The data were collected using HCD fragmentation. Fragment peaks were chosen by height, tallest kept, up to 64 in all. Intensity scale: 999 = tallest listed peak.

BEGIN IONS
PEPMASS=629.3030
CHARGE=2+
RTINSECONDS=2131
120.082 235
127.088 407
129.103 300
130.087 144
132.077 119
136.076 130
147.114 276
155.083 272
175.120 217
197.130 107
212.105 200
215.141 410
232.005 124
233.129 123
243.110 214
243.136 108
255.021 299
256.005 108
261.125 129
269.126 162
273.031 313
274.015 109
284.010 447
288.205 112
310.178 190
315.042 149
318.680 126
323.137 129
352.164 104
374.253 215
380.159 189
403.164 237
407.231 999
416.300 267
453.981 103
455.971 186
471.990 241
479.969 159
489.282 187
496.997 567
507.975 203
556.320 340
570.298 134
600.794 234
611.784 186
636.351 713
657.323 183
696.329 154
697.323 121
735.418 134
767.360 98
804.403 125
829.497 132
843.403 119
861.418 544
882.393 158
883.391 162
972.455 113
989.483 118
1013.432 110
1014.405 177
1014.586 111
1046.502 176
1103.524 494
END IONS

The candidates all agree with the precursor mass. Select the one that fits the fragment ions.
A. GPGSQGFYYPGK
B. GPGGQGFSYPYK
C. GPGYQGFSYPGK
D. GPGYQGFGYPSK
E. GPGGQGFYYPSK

Candidate B, GPGGQGFSYPYK. Matched ions (b and y): 6 for A, 14 for B, 6 for C, 6 for D and 11 for E.

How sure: very strong, 99%
Identified fragments: 120.082 = Imm-F; 127.088 = a2; 129.103 = y1-H2O; 130.087 = y1-NH3; 136.076 = Imm-Y; 147.114 = y1; 155.083 = b2; 212.105 = b3; 243.110 = internal GGQ; 269.126 = b4; 310.178 = y2; 380.159 = b5-NH3; 407.231 = y3; 570.298 = y4; 600.794 = y11(2+); 657.323 = y5; 804.403 = y6; 843.403 = y7-H2O; 861.418 = y7; 972.455 = y8-NH3; 989.483 = y8; 1046.502 = y9; 1103.524 = y10